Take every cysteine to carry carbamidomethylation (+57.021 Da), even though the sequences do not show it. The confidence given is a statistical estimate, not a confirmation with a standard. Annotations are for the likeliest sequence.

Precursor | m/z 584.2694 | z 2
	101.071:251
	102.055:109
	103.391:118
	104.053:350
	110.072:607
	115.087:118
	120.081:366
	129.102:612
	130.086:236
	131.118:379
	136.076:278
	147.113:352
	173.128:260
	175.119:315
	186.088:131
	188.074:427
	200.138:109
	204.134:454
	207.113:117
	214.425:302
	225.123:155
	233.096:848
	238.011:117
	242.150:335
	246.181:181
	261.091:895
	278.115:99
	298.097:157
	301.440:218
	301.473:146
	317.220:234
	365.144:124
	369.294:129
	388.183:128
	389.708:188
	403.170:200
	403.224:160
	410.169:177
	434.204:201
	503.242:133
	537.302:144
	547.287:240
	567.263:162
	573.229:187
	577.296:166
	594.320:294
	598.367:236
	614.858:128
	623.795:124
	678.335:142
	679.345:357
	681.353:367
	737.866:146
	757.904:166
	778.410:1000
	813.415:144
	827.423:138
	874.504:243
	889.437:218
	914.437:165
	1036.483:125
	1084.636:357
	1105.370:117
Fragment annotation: 147.113 = y1 +K, 204.134 = y2 +G, 317.220 = y3 +L, 537.302 = y5 +GY, 594.320 = y6 +G, 681.353 = y7 +S, 778.410 = y8 +P, 389.708 = y8^2, 1036.483 = y10 +EE, 261.091 = b2 +ME, 129.102 = y1-H2O, 130.086 = y1-NH3, 577.296 = y6-NH3, 889.437 = y9-H2O, 233.096 = a2, 278.115 = int GGY, 365.144 = int SGGY, 102.055 = Imm-E, 104.053 = Imm-M, 136.076 = Imm-Y
Proposed peptides:
1. MEEPSGGYLGK (99%)
Formula: C50H78N12O18S; Intensity explained: 44%; Bonds covered: 9 of 10; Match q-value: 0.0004; Measured neutral mass: 1166.524 Da; Residues the ladder does not order: G7-Y8

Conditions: This sample is of Sus scrofa domesticus origin. The peptides result from digestion with trypsin. How were the spectra acquired? On Q Exactive HF, using HCD.